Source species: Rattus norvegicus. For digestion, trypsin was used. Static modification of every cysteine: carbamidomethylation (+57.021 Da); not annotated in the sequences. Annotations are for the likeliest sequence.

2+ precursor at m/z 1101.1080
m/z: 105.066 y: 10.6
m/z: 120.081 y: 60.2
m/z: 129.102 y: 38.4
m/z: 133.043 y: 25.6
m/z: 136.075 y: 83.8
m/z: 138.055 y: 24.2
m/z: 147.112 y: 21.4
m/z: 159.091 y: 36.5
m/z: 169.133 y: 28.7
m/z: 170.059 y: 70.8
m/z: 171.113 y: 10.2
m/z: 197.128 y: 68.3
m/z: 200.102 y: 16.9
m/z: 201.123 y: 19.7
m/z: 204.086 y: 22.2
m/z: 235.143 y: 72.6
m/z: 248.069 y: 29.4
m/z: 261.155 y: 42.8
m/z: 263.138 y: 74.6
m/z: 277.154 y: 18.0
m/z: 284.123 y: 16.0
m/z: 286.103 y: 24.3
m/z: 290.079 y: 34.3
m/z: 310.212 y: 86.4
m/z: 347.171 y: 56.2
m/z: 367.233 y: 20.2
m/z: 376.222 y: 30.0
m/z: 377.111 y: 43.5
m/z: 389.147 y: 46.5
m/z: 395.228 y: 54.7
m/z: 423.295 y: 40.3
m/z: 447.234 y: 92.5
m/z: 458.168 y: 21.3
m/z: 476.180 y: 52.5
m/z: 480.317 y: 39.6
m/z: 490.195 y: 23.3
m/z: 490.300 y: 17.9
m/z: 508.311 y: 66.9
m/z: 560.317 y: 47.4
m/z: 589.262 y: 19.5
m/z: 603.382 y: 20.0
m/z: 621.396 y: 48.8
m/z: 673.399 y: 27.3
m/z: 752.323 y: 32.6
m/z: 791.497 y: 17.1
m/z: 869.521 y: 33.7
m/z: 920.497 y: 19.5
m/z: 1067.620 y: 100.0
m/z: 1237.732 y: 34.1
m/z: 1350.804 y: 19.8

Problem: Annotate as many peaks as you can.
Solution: y1-18 (129.102), imm. C(cam) (133.043), imm. Y (136.075), y1 (147.112), imm. W (159.091), a2 (235.143), y2 (261.155), b2 (263.138), PVL internal (310.212), b3 (376.222), SCE internal (377.111), CEV internal (389.147), PTPV internal (395.228), PVLI internal (423.295), y3 (447.234), SCEV internal (476.180), LSCE internal (490.195), PTPVL internal (508.311), y4 (560.317), PTPVLI internal (621.396), y5 (673.399), b6 (752.323), y7 (869.521), y9 (1067.620), y11 (1237.732), y12 (1350.804)

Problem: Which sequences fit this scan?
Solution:
  VYLSCEVIGIPTPVLIWNK	99%

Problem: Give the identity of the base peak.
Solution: You are looking at y9 at m/z 1067.620, which corresponds to the last 9 residues (PTPVLIWNK), charge 1+.

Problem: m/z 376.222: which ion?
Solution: The ion b3 accounts for m/z 376.222: the first 3 residues (VYL), charge 1+.

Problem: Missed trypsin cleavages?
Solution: It has none.